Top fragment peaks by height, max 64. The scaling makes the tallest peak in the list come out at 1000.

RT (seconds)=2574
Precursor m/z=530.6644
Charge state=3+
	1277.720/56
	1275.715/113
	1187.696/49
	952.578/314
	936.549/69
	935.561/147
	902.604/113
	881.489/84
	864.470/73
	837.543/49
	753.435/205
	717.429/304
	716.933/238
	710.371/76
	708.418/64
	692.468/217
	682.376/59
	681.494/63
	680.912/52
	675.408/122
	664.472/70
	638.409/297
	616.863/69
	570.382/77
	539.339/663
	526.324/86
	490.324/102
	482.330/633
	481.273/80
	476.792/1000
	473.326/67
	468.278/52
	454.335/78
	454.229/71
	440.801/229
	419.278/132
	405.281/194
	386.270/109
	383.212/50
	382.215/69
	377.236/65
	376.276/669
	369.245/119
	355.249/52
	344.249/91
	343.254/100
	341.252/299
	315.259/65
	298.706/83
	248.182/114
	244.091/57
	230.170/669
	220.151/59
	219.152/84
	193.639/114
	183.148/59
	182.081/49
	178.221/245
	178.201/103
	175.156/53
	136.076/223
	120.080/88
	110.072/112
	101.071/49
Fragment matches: 476.792: b6^2 | 230.170: tag ion | 376.276: y1 | 539.339: y2 | 482.330: b2-NH3 | 952.578: b6 | 638.409: y3 | 136.076: Y immonium | 692.468: b4-NH3 | 753.435: y4 | 935.561: b6-NH3 | 419.278: b5^2 | 193.639: b1^2 | 386.270: b1 | 526.324: b7^2 | 881.489: y5 | 298.706: b3^2 | 864.470: y5-NH3 | 454.229: int(PLQD) | 244.091: int(QD) | 468.278: b6-NH3^2 | 355.249: b4^2 | 1187.696: y8-NH3 | 837.543: b5 | 101.071: Q immonium
Peptide call: [TMT6plex]-RLPLQDVYK[TMT6plex]
Confidence in the match: 0.99
Modified residues: a TMT 6/10/11-plex tag on the N-terminus and a TMT 6/10/11-plex tag on K9
Mass error: +0.4 ppm
Intensity explained: 60%
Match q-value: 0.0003

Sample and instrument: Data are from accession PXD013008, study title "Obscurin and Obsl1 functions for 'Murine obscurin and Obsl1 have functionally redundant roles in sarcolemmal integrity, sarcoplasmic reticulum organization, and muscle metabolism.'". Sample source (organism): Mus musculus. Sample details: run type: fraction series; material: soleus muscle. The protease used was trypsin. The instrument was LTQ Orbitrap Elite, and the fragmentation method was HCD.